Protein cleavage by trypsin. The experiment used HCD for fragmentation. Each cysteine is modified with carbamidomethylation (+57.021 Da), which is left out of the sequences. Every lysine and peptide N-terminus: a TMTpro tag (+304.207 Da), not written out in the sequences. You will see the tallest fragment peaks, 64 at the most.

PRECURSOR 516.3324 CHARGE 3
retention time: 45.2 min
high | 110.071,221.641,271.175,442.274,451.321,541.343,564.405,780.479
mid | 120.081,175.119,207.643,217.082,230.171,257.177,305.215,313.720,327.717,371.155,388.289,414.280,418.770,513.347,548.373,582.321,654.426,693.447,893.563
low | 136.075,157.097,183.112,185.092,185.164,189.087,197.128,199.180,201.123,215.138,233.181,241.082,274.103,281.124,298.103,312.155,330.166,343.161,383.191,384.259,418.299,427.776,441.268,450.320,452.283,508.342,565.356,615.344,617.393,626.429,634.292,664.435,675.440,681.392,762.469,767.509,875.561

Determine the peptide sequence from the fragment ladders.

Precursor record: m/z 516.3324 | charge 3+ | neutral mass 1545.975 Da.

Reading from the C-terminal end, the y series starts at water plus a proton (19.018):
y1 451.321: +432.303 = K(+304.21)
y2 564.405: +113.084 = L/I
y3 693.447: +129.042 = E
y4 780.479: +87.032 = S
y5 893.563: +113.084 = L/I
Gap from the last y ion to MH+: 653.42 = a stretch of undetermined residues

For the b series, read from the N-terminus and start from a proton (1.007):
b1 442.274: +441.267 = H with the terminal +304.21
b2 541.343: +99.069 = V
b3 654.426: +113.083 = L/I
b4 767.509: +113.083 = L/I

matched_peptide = HVILSEIK; calculated_mass = 1545.974 Da. Note that the steps do not separate L from I.

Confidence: 99%
Explained peaks:
110.07,imm(H)
183.11,int LS-H2O
189.09,int SE-CO
201.12,int LS
217.08,int SE
221.64,b1(2+)
271.18,b2(2+)
305.22,tag ion
312.16,int LSE-H2O
327.72,b3(2+)
330.17,int LSE
384.26,b4(2+)
414.28,a1
418.77,b5-H2O(2+)
427.78,b5(2+)
442.27,b1
451.32,y1
513.35,a2
541.34,b2
564.41,y2
626.43,a3
654.43,b3
675.44,y3-H2O
693.45,y3
762.47,y4-H2O
767.51,b4
780.48,y4
875.56,y5-H2O
893.56,y5